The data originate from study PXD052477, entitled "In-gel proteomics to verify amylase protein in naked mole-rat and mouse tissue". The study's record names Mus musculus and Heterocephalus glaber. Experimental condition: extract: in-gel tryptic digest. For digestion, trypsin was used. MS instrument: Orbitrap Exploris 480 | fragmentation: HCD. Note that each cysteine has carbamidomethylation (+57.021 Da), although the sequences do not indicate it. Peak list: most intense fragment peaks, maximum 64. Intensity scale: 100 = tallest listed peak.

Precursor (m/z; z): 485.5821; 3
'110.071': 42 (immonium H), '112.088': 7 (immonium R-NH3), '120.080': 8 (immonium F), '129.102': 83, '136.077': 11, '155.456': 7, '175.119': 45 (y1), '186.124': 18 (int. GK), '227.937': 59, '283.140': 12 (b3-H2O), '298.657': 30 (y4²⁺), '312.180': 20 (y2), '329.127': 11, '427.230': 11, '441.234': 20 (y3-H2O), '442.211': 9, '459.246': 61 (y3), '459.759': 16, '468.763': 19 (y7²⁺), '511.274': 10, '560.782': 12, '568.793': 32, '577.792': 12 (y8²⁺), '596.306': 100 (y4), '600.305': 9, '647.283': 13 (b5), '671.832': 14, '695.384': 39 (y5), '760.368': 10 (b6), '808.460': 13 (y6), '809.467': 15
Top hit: DGKW(diox)QIVHFHR
Reliability: good, 90%
PTMs: dioxidation on W4; Precursor error: +2.1 ppm; Share of listed intensity explained: 61%; Neutral mass: 1453.724 Da